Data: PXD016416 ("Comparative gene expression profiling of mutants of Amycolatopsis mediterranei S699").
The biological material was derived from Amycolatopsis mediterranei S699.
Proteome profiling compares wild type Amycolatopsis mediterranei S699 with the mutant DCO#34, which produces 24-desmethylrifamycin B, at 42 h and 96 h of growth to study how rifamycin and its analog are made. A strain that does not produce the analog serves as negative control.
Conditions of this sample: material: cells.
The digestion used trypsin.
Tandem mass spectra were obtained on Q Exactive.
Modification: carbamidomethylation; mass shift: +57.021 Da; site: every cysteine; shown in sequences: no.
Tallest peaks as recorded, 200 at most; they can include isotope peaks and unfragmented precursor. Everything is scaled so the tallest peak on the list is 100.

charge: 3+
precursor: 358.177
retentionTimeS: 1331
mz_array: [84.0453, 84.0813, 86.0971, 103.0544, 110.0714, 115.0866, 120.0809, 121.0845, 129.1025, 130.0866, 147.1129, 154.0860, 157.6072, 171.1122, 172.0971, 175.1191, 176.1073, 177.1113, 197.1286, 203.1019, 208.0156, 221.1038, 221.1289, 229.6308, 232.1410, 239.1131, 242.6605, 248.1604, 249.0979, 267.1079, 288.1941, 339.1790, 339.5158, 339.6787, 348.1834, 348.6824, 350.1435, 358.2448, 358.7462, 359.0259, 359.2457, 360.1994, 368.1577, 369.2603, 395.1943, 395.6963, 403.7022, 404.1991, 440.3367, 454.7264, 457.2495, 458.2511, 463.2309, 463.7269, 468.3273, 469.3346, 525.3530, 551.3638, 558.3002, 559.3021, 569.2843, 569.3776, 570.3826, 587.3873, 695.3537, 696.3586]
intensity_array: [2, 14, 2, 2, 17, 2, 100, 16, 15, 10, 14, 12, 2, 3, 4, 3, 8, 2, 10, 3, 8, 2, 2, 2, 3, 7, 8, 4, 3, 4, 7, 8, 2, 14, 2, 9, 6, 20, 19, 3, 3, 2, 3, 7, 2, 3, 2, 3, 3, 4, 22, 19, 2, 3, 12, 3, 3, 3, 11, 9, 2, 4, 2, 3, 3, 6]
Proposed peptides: {"FTEHTPQGR": "99%"}
Mods: none | Monoisotopic mass: 1071.5098 Da | Bond coverage: 7 of 8 | Order taken from the database: T2-E3
Annotated peaks: 120.08 imm. F; 457.25 y4; 110.07 imm. H; 121.08 imm. F iso1; 558.30 y5; 339.18 y6-H2O++; 239.11 int(HT); 350.14 int(TEH-H2O); 267.11 int(EH); 695.35 y6; 175.12 y1; 249.10 int(EH-H2O); 368.16 int(TEH); 232.14 y2; 348.18 y6++; 221.10 int(HT-H2O); 360.20 y3; 463.23 y8++; 84.05 imm. E-H2O; 403.70 y7-H2O++; 221.13 a2